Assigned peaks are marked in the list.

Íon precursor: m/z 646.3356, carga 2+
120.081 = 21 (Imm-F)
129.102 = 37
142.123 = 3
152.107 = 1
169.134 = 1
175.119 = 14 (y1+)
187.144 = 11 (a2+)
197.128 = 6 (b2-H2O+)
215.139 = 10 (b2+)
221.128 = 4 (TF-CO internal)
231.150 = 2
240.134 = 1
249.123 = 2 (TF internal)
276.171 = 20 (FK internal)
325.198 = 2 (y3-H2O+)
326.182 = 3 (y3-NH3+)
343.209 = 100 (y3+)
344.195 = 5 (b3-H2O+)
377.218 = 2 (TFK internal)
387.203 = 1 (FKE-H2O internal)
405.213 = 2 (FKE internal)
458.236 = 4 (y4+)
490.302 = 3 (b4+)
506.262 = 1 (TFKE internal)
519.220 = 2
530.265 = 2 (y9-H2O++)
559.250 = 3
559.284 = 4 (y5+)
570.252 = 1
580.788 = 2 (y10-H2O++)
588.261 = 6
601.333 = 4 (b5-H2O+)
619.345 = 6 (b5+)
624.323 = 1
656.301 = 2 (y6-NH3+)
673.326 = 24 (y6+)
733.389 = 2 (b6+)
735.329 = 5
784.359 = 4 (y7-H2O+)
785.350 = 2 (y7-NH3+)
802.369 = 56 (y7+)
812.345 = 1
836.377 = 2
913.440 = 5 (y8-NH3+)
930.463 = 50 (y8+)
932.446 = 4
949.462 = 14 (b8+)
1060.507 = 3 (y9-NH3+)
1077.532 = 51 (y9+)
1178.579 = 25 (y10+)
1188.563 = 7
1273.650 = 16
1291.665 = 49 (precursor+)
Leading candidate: LTFKENTDPAR
Estimated confidence: 99%
Theoretical neutral mass: 1290.6568 Da
Precursor mass error: -0.1 ppm
Intensity explained: 85%
From protein: Putative Surface associated S-layer protein (NCAV_0187, A0A2K5AP30)
Position in protein: 390-400
Order not fixed by the main ion series: P9-A10

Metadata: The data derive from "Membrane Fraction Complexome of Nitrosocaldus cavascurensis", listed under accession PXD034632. The specimen is from Candidatus Nitrosocaldus cavascurensis. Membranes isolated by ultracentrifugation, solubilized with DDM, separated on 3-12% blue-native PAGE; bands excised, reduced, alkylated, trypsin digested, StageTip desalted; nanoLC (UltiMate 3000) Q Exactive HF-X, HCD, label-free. Proteins were subjected to digestion with trypsin. Fragment m/z values are singly charged equivalents where a charge could be assigned, and as recorded otherwise.